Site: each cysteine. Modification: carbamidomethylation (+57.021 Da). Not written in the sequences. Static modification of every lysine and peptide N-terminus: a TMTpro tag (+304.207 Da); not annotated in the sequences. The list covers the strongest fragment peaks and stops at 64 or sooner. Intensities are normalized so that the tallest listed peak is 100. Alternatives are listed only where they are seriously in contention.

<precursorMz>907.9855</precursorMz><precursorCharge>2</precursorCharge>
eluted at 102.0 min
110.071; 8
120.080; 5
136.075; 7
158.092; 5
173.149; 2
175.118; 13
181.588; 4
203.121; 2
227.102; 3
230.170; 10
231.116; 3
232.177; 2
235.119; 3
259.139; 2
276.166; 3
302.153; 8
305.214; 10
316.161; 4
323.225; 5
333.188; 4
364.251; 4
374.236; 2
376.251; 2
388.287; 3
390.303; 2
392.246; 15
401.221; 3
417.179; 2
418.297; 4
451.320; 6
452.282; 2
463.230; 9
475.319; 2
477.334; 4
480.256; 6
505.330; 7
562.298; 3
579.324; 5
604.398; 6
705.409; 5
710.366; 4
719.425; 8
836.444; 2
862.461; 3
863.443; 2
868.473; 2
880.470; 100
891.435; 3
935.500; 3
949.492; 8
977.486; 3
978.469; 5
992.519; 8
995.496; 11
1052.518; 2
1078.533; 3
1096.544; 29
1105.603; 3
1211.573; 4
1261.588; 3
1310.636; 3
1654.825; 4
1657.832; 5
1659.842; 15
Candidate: SIVDTN(deam)GIMVFGTR - confident
Mods: deamidation on N6; Chemical formula: C73[13C]7H132N18[15N]2O25S; Error: -0.2 ppm; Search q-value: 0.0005; Order not fixed by the main ion series: none
Fragment ions:
120.080 → Imm-F
158.092 → y1-NH3
175.118 → y1
203.121 → MV-CO internal
231.116 → MV internal
259.139 → y2-NH3
276.166 → y2
302.153 → GIM internal
305.214 → whole tag
316.161 → y3-NH3
333.188 → y3
364.251 → a1
392.246 → b1
401.221 → GIMV internal
417.179 → N(deam)GIM internal
463.230 → y4-NH3
477.334 → a2
480.256 → y4
505.330 → b2
562.298 → y5-NH3
579.324 → y5
604.398 → b3
710.366 → y6
719.425 → b4
862.461 → y8-H2O
863.443 → y8-NH3
880.470 → y8
935.500 → b6
977.486 → y9-H2O
978.469 → y9-NH3
992.519 → b7
995.496 → y9
1078.533 → y10-H2O
1096.544 → y10
1105.603 → b8
1211.573 → y11
1310.636 → y12

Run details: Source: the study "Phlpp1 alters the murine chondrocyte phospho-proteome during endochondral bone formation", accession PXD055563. Species: Mus musculus. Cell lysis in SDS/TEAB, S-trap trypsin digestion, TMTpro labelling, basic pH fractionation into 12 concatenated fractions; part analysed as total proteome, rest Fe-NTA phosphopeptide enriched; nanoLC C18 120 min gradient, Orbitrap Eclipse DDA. Sample details: material: chondrocytes; extract: total protein (unenriched); fraction: 06. The peptides come from proteins digested with trypsin.